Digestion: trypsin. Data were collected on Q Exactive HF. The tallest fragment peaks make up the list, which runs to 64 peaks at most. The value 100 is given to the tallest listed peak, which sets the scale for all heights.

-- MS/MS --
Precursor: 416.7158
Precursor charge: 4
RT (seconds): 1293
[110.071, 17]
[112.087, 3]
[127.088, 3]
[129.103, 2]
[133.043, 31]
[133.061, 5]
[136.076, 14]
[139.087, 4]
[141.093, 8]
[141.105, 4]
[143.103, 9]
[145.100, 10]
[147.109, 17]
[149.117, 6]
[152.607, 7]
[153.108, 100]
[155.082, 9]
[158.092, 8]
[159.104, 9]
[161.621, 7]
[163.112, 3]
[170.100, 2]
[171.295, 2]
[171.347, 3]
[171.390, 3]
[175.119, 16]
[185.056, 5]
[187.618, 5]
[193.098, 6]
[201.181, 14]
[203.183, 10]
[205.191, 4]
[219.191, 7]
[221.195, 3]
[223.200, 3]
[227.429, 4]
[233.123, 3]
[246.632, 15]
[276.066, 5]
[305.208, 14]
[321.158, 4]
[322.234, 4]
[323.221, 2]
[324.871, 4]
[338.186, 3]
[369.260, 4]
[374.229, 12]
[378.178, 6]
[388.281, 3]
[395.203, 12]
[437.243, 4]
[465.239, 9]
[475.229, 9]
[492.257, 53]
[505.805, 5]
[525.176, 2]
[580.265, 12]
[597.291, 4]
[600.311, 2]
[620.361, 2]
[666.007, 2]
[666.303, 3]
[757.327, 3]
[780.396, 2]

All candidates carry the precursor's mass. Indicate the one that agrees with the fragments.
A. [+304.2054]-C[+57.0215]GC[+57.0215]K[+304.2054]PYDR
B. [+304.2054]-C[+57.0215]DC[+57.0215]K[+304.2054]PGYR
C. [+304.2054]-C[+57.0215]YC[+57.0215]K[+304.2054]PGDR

[+304.2054]-C[+57.0215]DC[+57.0215]K[+304.2054]PGYR, listed as B. The matched b and y ions number 3 for A, 8 for B and 3 for C.

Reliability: very high
Interpreted peaks: 112.087 Imm-R-NH3, 133.043 Imm-C(cam), 136.076 Imm-Y, 158.092 y1-NH3, 175.119 y1, 246.632 y4++, 321.158 y2-NH3, 338.186 y2, 378.178 y3-NH3, 395.203 y3, 465.239 b1, 475.229 y4-NH3, 492.257 y4, 580.265 b2, 600.311 y7++